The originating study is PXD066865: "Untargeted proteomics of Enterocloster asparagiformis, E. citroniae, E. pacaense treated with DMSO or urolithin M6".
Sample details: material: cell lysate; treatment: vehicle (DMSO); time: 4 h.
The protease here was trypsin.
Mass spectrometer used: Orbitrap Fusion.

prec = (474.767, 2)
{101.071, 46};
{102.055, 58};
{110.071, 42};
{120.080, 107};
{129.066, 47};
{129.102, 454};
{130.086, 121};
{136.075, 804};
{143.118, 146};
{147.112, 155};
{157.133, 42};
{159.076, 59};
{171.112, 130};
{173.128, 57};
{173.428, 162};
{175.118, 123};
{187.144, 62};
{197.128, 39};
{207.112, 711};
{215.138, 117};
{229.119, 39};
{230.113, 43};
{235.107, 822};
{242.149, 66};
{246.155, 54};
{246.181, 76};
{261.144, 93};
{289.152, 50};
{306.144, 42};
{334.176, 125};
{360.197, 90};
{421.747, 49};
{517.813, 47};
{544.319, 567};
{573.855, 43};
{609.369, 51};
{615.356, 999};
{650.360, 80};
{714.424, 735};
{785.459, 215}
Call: YAVAALNAR
Confidence in the match: 0.99
PTMs: none
Formula: C42H69N13O12
Monoisotopic mass: 947.5189 Da
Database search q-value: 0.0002
Source protein: cysteine-S-conjugate beta-lyase (CLOSTASPAR_04563, C0D5L7)
Order not shown by the fragments: A5-L6
Assignments: y6 (615.356), b2 (235.107), imm. Y (136.075), y7 (714.424), a2 (207.112), y5 (544.319), y8 (785.459), int(AV-28) (143.118), int(AV) (171.112), b3 (334.176), y1 (175.118), y3 (360.197), int(AVA) (242.149), y2 (246.155)